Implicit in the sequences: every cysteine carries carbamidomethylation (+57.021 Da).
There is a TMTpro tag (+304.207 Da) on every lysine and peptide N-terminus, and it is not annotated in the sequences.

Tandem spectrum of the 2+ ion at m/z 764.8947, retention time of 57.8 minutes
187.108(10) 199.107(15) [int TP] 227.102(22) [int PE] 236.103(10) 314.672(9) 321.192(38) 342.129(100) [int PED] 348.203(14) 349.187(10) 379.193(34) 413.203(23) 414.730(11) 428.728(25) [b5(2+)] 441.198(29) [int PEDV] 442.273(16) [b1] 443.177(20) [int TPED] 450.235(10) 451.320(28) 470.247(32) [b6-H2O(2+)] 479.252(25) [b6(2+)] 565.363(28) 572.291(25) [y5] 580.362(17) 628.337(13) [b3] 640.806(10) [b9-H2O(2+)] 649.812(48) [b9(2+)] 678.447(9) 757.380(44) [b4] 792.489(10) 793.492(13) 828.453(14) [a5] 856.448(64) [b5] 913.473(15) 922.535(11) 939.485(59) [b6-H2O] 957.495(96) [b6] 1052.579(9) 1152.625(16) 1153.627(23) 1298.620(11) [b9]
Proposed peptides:
#1 HGEEVTPEDVL (confidence 99%)
Modifications: only the fixed ones | Share of listed intensity explained: 66% | Bond coverage: 6 of 10 | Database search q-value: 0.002 | Precursor neutral mass: 1527.775 Da | Cleavage: one end was not made by the enzyme

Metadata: Organism: Mus musculus. Experimental condition: extract: streptavidin-enriched biotinylated proteins; fraction: fraction 1. The protein sample was treated with trypsin for digestion. Which fragmentation method? HCD.